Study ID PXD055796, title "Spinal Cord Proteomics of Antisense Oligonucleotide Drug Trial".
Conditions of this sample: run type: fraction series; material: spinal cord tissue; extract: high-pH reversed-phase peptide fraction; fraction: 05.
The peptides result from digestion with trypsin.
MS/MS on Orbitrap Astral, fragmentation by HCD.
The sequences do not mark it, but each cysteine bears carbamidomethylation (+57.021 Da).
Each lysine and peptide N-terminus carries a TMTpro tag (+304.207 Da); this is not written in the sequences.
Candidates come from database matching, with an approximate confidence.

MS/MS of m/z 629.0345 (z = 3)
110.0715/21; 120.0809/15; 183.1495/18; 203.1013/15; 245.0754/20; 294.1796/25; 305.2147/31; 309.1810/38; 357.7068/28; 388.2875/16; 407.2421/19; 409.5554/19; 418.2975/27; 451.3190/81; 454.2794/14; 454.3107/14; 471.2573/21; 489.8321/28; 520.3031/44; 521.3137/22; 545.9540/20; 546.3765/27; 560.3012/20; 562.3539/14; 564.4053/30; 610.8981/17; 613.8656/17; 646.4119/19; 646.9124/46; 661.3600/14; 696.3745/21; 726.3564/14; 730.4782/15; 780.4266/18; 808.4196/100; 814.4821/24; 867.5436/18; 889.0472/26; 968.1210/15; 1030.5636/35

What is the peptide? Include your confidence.
ITCEPITTTLK (near certain, 99%)

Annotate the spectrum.
ion	m/z
y1	451.3190
y2	564.4053
y5	867.5436
b1	418.2975
b4	808.4196
b3-H2O	661.3600
a4	780.4266
intact tag	305.2147

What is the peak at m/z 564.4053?
m/z 564.4053, ion y2, the last 2 residues (LK), charge 1+.

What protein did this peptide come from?
Sodium channel protein type 7 subunit alpha (SCN7A, Q01118), residues 1611 to 1621.

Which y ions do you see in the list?
y1, y2 and y5.